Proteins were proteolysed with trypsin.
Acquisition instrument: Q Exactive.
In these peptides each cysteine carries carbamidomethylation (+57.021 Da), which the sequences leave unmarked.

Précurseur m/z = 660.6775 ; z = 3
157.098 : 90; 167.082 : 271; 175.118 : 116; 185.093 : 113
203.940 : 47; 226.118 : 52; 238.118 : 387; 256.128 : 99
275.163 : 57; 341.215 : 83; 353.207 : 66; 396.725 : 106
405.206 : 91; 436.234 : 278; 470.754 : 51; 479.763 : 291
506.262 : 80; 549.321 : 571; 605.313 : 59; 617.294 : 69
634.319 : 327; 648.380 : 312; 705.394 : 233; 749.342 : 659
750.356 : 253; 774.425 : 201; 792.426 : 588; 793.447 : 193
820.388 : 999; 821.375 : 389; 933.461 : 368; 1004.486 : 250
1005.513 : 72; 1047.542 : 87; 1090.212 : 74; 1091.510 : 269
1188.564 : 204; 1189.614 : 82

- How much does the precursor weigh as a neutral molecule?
  With 1.00728 as the proton mass, (m/z − 1.00728) × 3 = 1979.011 Da.

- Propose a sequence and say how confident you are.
  HANLLVGSPSALADQTTER, probability 0.99

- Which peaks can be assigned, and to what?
  157.098 int VG, 167.082 int SP-H2O, 175.118 y1+, 185.093 int SP, 238.118 int PSA-H2O, 256.128 int PSA, 275.163 b5++, 341.215 int NLL, 353.207 b7++, 396.725 b8++, 405.206 y3+, 436.234 b4+, 479.763 b10-H2O++, 506.262 y4+, 549.321 b5+, 617.294 y5-NH3+, 634.319 y5+, 648.380 b6+, 705.394 b7+, 749.342 y6+, 774.425 b8-H2O+, 792.426 b8+, 820.388 y7+, 933.461 y8+, 1004.486 y9+, 1047.542 b11+, 1188.564 y11+

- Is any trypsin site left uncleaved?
  The peptide contains none.